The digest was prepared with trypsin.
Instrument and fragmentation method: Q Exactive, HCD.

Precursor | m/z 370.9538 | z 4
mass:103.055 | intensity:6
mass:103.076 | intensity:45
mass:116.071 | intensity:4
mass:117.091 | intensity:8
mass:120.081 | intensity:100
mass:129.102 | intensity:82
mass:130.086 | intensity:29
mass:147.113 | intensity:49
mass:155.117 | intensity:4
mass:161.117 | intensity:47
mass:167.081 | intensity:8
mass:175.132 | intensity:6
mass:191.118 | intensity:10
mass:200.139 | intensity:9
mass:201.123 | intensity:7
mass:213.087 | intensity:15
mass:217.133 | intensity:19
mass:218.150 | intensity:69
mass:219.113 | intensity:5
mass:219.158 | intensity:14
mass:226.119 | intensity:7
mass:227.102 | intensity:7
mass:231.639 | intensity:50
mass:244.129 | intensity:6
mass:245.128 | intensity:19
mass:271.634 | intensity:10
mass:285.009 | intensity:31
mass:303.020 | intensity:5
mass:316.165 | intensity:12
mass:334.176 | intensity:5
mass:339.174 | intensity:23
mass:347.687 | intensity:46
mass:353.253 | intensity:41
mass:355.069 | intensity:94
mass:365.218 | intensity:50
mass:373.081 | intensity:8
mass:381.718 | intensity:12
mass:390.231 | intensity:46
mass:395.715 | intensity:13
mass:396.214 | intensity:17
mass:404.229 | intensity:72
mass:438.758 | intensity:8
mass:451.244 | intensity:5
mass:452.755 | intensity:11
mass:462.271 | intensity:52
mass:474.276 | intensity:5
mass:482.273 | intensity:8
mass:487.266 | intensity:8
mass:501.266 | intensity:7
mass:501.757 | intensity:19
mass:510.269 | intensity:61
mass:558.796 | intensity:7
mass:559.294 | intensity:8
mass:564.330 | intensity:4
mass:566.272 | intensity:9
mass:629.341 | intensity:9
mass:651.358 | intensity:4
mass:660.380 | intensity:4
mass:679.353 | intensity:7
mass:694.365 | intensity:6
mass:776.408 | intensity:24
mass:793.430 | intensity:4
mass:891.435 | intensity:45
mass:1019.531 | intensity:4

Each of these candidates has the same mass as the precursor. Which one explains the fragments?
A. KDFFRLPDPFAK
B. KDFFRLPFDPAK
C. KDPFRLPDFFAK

A, that is, KDFFRLPDPFAK. Tally of matched b and y ions: 13 for A, 7 for B and 5 for C.

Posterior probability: 99%
Peak labels:
120.081 → imm(F)
129.102 → y1-H2O
130.086 → y1-NH3
147.113 → y1
191.118 → int FA-CO
200.139 → y2-H2O
201.123 → y2-NH3
213.087 → int PD
217.133 → int PF-CO
218.150 → y2
219.113 → int FA
226.119 → b2-H2O
227.102 → b2-NH3
231.639 → y4²⁺
244.129 → b2
245.128 → int PF
316.165 → int PFA
339.174 → b5-NH3²⁺
347.687 → b5²⁺
365.218 → y3
395.715 → b6-NH3²⁺
404.229 → b6²⁺
451.244 → int FFR
452.755 → b7²⁺
462.271 → y4
482.273 → int RLPD
501.266 → b8-H2O²⁺
501.757 → b8-NH3²⁺
510.269 → b8²⁺
558.796 → b9²⁺
559.294 → b9²⁺ 13C
564.330 → int FFRL
566.272 → int DFFR
694.365 → b5
1019.531 → b8